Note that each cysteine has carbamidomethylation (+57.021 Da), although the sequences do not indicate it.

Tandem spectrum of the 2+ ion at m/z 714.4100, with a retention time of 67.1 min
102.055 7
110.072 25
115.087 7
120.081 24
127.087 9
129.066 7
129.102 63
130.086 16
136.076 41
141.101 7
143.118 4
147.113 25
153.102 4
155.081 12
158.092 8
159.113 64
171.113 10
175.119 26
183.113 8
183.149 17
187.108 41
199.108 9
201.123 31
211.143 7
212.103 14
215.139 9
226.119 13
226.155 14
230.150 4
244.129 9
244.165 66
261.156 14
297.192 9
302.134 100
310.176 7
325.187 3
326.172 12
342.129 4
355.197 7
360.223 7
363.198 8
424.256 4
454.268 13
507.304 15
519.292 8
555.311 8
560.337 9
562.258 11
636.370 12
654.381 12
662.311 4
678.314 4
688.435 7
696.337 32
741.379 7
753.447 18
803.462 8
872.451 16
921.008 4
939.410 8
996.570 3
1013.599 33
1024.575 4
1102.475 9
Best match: SVDIPLDKTVVNK 0.99
Elemental formula: C63H110N16O21
Monoisotopic mass: 1426.8031 Da
Precursor error: +1.6 ppm
Cleavages seen: 9 of 12
Source protein: Large ribosomal subunit protein eL27 (RPL27, P61353)
Protein's organism: Homo sapiens
Precursor neutral mass: 1426.805 Da
Stretches of unproven order: S1-V2, P5-L6, T9-V10
Labelled peaks: 302.134 is b3 | 159.113 is a2 | 129.102 is y1-18 | 187.108 is b2 | 1013.599 is y9 | 147.113 is y1 | 130.086 is y1-17 | 507.304 is y9^2 | 261.156 is y2 | 454.268 is int. PLDK | 326.172 is int. DIP | 654.381 is int. PLDKTV | 560.337 is y5 | 244.129 is y2-17 | 803.462 is y7 | 555.311 is int. PLDKT | 360.223 is y3 | 688.435 is y6 | 996.570 is y9-17

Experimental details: The sample analysed here came from Homo sapiens. Conditions of this sample: material: fibroblast cells; treatment: interleukin 1-beta; extract: nuclear protein fraction; method: data-dependent LC-MS/MS, Q Exactive, label-free. Acquired with HCD fragmentation.